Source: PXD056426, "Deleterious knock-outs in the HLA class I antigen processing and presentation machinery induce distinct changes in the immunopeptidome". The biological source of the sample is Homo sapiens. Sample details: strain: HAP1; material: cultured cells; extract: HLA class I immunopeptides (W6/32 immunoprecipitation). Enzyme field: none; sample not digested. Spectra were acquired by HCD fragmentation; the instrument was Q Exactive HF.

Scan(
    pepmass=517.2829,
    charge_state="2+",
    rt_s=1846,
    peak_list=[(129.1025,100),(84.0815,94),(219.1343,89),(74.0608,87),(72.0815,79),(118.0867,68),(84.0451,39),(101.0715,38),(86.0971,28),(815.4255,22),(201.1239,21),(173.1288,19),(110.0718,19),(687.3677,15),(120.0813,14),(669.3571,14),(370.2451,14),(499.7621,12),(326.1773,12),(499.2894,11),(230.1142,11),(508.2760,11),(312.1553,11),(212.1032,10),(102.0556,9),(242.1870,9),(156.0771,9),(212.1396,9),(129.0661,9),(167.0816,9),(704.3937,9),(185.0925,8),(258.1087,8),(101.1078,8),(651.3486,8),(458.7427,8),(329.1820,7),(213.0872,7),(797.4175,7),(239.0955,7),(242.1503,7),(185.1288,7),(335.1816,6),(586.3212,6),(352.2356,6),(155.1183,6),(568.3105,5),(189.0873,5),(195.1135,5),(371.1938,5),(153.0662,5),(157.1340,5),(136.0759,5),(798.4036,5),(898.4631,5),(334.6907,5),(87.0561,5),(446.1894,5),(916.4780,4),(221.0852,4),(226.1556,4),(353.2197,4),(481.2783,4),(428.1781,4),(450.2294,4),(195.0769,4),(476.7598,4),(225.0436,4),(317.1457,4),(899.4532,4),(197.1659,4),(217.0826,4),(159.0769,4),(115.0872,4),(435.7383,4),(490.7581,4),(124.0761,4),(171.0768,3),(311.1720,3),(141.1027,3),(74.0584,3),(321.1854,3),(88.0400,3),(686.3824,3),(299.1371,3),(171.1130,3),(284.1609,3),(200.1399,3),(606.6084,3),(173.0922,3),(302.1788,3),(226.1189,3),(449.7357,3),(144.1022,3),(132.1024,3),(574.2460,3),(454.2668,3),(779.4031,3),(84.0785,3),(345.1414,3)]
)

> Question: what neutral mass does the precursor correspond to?
1032.551 Da [(m/z − 1.00728) × 2].

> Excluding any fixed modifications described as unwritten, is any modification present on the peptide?
No, there is none to report.

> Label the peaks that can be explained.
118.0867 y1+ +V, 219.1343 y2+ +T, 242.1870 b2+ +KL, 370.2451 b3+ +Q, 499.2894 b4+ +E, 586.3212 b5+ +S, 687.3677 b6+ +T, 815.4255 b7+ +Q, 916.4780 b8+ +T, 458.7427 b8++, 201.1239 y2-H2O+, 329.1820 y3-H2O+, 352.2356 b3-H2O+, 353.2197 b3-NH3+, 481.2783 b4-H2O+, 568.3105 b5-H2O+, 669.3571 b6-H2O+, 335.1816 b6-H2O++, 797.4175 b7-H2O+, 798.4036 b7-NH3+, 898.4631 b8-H2O+, 899.4532 b8-NH3+, 449.7357 b8-H2O++, 450.2294 b8-NH3++, 101.1078 a1+, 508.2760 prec-H2O++, 299.1371 int STQ-H2O, 317.1457 int STQ, 345.1414 int QES, 371.1938 int LQE, 446.1894 int QEST, 72.0815 V immonium, 74.0608 T immonium, 84.0451 E-H2O immonium, 84.0815 K-NH3 immonium, 86.0971 L/I immonium, 101.0715 Q immonium, 102.0556 E immonium

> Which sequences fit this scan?
KLQESTQTV
Match probability: 0.99

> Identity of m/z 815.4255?
m/z 815.4255 = b7+; the first 7 residues (KLQESTQ), charge 1+.